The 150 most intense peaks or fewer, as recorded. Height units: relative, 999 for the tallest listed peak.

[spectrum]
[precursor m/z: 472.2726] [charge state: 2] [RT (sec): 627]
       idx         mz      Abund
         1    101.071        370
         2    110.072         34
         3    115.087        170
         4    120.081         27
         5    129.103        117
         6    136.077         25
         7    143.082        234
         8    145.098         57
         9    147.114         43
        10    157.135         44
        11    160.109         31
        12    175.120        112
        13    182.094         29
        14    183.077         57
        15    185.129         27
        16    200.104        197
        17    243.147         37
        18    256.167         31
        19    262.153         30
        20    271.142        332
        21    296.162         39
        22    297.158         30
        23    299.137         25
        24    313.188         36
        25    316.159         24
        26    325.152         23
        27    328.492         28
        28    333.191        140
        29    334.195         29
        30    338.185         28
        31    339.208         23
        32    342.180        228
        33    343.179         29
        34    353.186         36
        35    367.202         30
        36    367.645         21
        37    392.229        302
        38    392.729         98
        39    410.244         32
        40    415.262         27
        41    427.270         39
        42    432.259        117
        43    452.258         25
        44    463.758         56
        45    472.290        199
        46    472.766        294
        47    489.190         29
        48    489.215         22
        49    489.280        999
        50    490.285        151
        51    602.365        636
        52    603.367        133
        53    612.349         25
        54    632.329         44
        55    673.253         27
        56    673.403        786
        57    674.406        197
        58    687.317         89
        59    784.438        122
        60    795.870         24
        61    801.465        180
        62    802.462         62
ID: AAQALGVASR 0.99
Modifications: none | Elemental formula: C39H70N14O13 | Calculated mass: 942.5247 Da | Intensity explained: 78% | Bonds covered: 8 of 9 | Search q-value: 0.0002 | Order taken from the database: none
Interpreted peaks:
489.280 y5
673.403 y7
602.365 y6
101.071 imm. Q
271.142 b3
392.229 y8-H2O^2
143.082 b2
342.180 b4
674.406 y7 13C
200.104 internal AQ
801.465 y8
115.087 a2
490.285 y5 13C
333.191 y3
603.367 y6 13C
784.438 y8-NH3
432.259 y4
175.120 y1
392.729 y8-H2O^2 13C
802.462 y8 13C
463.758 parent-NH3^2
157.135 internal AL-CO
243.147 a3
313.188 internal QAL
262.153 y2
334.195 y3 13C
185.129 internal AL
325.152 b4-NH3

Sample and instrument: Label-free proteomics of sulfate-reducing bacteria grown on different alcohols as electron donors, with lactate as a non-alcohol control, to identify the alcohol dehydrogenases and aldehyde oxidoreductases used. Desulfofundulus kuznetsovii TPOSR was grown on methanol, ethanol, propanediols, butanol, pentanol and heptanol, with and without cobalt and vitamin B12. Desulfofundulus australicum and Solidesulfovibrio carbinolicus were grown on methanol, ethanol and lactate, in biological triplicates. Recorded for this sample: material: cells; genotype: wild type; treatment: electron donor: ethanol; dose: 20 mM; medium: sulfate basal medium with cobalt and vitamin B12; time: mid-exponential phase. Proteins were subjected to digestion with trypsin. Data were collected with HCD fragmentation on Orbitrap Exploris 480.